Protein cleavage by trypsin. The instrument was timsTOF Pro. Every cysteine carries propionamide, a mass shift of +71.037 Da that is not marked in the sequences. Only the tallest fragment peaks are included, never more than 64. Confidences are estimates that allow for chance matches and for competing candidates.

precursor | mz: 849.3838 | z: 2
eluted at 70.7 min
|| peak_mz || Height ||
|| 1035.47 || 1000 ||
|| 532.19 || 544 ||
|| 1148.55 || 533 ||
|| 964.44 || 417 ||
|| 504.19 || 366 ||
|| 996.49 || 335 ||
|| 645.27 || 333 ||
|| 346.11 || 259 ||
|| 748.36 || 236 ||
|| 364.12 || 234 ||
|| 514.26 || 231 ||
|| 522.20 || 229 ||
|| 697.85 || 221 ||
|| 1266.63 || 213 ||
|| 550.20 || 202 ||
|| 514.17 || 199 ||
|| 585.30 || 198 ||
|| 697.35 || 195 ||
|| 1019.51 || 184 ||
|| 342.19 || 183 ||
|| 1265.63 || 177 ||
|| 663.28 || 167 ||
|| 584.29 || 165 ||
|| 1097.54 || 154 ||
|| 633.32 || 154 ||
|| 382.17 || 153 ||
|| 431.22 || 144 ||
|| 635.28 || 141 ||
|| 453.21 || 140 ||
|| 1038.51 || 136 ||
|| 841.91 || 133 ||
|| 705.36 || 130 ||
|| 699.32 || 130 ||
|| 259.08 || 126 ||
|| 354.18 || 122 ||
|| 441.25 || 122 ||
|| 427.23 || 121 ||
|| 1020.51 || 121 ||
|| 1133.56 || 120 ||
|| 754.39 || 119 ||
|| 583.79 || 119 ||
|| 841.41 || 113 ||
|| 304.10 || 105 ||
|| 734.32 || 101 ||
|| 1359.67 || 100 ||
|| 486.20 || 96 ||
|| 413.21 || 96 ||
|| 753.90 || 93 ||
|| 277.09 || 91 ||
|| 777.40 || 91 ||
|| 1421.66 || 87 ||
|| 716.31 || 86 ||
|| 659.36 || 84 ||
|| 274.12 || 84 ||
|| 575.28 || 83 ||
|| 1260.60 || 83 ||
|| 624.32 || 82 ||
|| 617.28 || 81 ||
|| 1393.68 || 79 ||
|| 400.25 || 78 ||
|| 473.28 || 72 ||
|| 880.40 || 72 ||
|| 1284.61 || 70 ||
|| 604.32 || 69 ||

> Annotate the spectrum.
  427.23 y4
  514.26 y5
  585.30 y6
  748.36 y7
  964.44 y9
  1035.47 y10
  1148.55 y11
  1421.66 y13
  277.09 b2
  364.12 b3
  550.20 b4
  663.28 b5
  734.32 b6
  259.08 b2-H2O
  346.11 b3-H2O
  486.20 b4-CH4SO
  532.19 b4-H2O
  645.27 b5-H2O
  716.31 b6-H2O
  522.20 a4
  635.28 a5

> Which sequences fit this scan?
EM(ox)SWIADTYASTIGH (secure)

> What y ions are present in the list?
y4, y5, y6, y7, y9, y10, y11 and y13.

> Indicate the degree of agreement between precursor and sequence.
Error in ppm: +7.5 (calculated m/z 849.3774).

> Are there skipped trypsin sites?
No site was missed.